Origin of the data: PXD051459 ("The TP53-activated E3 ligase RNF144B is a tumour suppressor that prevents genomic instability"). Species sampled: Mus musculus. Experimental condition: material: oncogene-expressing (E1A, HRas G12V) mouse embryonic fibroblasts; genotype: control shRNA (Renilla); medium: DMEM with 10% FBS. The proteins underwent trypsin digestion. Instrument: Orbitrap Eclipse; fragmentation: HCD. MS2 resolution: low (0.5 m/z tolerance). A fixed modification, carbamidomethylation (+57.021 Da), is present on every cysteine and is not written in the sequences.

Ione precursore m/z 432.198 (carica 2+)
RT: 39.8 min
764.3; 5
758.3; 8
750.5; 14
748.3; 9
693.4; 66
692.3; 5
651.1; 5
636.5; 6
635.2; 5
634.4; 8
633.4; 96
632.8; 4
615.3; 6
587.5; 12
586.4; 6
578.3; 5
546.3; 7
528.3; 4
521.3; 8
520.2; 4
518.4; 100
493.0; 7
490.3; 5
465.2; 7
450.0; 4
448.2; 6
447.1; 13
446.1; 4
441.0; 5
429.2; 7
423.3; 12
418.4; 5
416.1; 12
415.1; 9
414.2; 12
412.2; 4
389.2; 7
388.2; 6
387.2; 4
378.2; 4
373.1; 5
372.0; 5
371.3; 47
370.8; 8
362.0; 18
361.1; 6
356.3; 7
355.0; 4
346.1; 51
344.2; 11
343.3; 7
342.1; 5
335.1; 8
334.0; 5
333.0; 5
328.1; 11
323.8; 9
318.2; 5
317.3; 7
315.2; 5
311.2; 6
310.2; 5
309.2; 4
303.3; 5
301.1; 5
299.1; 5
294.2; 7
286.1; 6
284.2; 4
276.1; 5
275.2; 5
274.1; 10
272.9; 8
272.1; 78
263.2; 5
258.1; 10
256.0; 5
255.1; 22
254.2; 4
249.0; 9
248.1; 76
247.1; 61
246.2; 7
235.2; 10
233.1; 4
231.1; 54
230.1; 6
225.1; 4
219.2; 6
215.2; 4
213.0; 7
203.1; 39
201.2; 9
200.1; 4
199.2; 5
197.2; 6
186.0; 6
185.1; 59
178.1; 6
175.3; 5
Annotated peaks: 272.1 y2 +PR, 371.3 y3 +V, 518.4 y4 +F, 633.4 y5 +D, 748.3 y6 +D, 231.1 b2 +DD, 346.1 b3 +D, 254.2 y2-H2O, 255.1 y2-NH3, 615.3 y5-H2O, 213.0 b2-H2O, 328.1 b3-H2O, 203.1 a2, 423.3 precursor-H2O^2+, 634.4 y5 M+1
Top candidate: DDDFVPR
Reliability: firm
Elemental formula: C37H54N10O14
Calculated mass: 862.3821 Da
Share of listed intensity explained: 41%
Cleavages seen: 5 of 6
Protein: Cullin-7 (Cul7, Q8VE73)